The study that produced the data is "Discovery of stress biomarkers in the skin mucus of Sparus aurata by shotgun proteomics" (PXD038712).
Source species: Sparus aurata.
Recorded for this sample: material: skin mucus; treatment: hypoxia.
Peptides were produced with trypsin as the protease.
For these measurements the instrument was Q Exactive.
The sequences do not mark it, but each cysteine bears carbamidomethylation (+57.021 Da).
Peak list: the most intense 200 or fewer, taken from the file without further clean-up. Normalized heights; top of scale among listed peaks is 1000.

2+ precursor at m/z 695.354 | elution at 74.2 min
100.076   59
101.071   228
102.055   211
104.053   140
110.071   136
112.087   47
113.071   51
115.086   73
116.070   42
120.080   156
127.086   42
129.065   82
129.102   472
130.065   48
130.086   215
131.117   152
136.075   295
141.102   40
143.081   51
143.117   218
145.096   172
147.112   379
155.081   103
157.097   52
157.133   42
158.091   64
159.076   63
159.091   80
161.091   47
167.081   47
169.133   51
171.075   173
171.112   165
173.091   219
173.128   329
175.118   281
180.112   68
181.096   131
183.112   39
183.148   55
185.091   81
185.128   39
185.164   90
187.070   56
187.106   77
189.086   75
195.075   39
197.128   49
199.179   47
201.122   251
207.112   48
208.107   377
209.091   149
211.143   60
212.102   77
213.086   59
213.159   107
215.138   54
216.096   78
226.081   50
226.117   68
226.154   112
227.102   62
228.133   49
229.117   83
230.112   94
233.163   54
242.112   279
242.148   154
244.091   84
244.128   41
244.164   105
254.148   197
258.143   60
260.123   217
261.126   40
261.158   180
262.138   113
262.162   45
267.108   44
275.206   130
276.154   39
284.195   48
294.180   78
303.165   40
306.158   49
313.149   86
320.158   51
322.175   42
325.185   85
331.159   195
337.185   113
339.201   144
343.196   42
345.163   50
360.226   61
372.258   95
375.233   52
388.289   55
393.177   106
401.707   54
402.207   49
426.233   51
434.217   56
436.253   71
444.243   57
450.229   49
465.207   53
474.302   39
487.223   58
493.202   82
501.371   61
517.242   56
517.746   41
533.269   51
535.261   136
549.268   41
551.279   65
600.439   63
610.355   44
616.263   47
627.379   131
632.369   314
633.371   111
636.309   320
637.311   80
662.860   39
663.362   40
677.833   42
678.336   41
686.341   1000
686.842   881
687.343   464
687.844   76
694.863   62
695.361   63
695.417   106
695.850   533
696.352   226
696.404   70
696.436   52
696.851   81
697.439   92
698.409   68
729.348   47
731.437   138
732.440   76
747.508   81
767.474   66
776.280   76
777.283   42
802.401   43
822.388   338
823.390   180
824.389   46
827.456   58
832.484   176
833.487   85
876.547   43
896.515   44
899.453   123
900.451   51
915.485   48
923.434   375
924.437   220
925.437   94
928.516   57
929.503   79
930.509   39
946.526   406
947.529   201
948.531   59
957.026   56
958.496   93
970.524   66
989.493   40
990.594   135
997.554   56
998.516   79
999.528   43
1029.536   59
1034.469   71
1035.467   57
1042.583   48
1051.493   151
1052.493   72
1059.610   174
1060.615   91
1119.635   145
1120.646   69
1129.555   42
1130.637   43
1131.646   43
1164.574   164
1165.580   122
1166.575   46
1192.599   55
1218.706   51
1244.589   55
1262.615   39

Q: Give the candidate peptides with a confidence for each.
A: QPLQTWTTQMR [99%]

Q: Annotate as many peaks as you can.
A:
y(1)+: 175.118
y(2)+: 306.158
y(3)+: 434.217
y(4)+: 535.261
y(5)+: 636.309
y(6)+: 822.388
y(7)+: 923.434
y(8)+: 1051.493
y(9)+: 1164.574
b(2)+: 226.117
b(3)+: 339.201
y(1)-NH3+: 158.091
y(8)-NH3+: 1034.469
b(2)-H2O+: 208.107
b(2)-NH3+: 209.091
b(3)-NH3+: 322.175
b(4)-NH3+: 450.229
b(5)-NH3+: 551.279
a(1)+: 101.071
prec-H2O++: 686.341
int. TTQ-H2O: 313.149
int. LQT-H2O: 325.185
int. TTQ: 331.159
int. LQT: 343.196
M immonium: 104.053
R-NH3 immonium: 112.087
W immonium: 159.091
y(5)+ isotope: 637.311
prec-H2O++ isotope: 686.842
prec-H2O++ 2nd isotope: 687.343
prec-H2O++ 3rd isotope: 687.844
y(6)+ isotope: 823.390
y(6)+ 2nd isotope: 824.389
y(7)+ isotope: 924.437
y(7)+ 2nd isotope: 925.437
y(8)-NH3+ isotope: 1035.467
y(8)+ isotope: 1052.493
y(9)+ isotope: 1165.580
y(9)+ 2nd isotope: 1166.575